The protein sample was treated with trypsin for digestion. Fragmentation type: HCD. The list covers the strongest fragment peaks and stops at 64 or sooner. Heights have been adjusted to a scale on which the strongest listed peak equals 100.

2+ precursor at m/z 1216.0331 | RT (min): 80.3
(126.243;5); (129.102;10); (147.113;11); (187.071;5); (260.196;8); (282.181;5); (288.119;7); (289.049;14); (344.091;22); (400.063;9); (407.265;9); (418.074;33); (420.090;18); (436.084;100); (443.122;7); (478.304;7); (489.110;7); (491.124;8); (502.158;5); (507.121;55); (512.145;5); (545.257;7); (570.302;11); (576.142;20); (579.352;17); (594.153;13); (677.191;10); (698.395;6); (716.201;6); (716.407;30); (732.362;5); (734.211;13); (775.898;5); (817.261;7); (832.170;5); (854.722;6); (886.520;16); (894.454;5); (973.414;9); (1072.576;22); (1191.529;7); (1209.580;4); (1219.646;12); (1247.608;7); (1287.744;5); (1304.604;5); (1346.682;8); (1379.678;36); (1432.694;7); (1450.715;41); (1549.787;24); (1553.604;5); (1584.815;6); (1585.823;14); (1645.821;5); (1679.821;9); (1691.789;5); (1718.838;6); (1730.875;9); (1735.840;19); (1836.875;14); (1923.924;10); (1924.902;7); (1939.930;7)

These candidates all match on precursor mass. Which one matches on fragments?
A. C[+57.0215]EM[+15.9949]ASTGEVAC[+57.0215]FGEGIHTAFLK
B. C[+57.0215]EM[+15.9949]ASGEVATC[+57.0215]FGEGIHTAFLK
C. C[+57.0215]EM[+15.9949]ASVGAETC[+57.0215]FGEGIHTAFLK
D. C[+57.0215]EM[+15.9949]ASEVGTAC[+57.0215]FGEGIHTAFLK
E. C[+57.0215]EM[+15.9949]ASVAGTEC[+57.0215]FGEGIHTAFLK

Option A: C[+57.0215]EM[+15.9949]ASTGEVAC[+57.0215]FGEGIHTAFLK.

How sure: 90%
Fragment ions:
1450.715	y13
1379.678	y12
716.407	y6
1549.787	y14
1072.576	y10
1735.840	y16
579.352	y5
886.520	y8
1836.875	y17
1219.646	y11
147.113	y1
129.102	y1-H2O
1923.924	y18
407.265	y3
260.196	y2
478.304	y4
288.119	internal TGE
1432.694	y13-H2O
1718.838	y16-NH3
698.395	y6-H2O